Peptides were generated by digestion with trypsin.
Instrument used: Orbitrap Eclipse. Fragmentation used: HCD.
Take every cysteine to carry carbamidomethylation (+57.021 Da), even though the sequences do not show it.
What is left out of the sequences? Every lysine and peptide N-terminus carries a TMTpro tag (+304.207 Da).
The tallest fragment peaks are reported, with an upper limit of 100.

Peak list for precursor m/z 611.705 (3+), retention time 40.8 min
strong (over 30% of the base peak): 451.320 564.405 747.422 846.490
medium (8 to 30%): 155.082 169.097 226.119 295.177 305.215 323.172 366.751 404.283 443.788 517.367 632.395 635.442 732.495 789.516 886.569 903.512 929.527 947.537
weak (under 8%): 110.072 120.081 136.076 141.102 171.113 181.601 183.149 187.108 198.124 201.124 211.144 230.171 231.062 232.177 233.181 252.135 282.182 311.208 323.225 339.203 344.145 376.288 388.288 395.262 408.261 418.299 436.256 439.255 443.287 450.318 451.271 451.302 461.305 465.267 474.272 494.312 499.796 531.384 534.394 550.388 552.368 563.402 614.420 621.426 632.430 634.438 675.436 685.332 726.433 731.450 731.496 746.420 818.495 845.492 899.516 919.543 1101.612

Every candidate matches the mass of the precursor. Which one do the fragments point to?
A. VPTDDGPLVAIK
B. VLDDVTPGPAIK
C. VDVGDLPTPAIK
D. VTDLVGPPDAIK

Answer: B (VLDDVTPGPAIK). Matched ions (b and y): 4 for A, 17 for B, 8 for C and 4 for D.

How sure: 0.99
Identified fragments:
451.320 y1 +K
564.405 y2 +I
635.442 y3 +A
732.495 y4 +P
366.751 y4^2+
789.516 y5 +G
395.262 y5^2+
886.569 y6 +P
443.788 y6^2+
494.312 y7^2+ +T
404.283 b1 +V
517.367 b2 +L
632.395 b3 +D
747.422 b4 +D
846.490 b5 +V
947.537 b6 +T
1101.612 b8 +PG
929.527 b6-H2O
376.288 a1
818.495 a5
919.543 a6
141.102 internal PA-CO
155.082 internal PG
169.097 internal PA
201.124 internal VT
226.119 internal GPA
231.062 internal DD
252.135 internal PGP
282.182 internal PAI
323.172 internal PGPA
339.203 internal GPAI
344.145 internal LDD
436.256 internal PGPAI
305.215 cleaved tag